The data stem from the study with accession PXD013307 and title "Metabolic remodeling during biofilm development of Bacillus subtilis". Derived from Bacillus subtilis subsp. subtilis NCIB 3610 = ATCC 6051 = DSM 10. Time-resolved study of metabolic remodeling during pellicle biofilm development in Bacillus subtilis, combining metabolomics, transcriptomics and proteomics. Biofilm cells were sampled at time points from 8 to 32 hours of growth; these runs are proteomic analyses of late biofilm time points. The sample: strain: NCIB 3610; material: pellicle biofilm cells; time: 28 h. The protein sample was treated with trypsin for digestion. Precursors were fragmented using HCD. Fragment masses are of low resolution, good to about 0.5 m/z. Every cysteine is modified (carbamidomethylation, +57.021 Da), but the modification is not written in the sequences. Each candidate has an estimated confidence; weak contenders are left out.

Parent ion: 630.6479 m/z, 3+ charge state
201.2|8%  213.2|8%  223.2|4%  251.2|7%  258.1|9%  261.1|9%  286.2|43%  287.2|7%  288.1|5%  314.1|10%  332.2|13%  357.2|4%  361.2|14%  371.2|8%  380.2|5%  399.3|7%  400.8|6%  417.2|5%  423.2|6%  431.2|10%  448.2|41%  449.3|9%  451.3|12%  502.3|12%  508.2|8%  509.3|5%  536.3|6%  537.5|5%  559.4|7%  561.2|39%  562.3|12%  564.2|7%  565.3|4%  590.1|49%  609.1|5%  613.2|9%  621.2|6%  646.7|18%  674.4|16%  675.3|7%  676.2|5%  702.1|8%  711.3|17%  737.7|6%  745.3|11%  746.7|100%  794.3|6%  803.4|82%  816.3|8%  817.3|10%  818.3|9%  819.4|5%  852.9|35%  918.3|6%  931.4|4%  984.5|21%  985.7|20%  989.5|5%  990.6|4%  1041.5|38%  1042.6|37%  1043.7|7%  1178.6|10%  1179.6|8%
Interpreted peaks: b2 at 201.2, y2 at 261.1, y3-H2O at 314.1, y3 at 332.2, b4-H2O at 399.3, b4 at 417.2, y4 at 431.2, b9^2 at 451.3, y5 at 502.3, y6-H2O at 613.2, b12-H2O^2 at 621.2, y7 at 817.3, y8 at 918.3, y9 at 989.5
Interpretation: LSTDLDNAAATWEAVANK
P(correct): 90%
Mods: none
Mass error: +2.7 ppm
Intensity explained: 13%
Cleavages seen: 9 of 17
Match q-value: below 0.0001
Observed mass: 1888.922 Da
Residues whose order the peaks leave open: L1-S2, T3-D4, L5-A9, W12-E13, N17-K18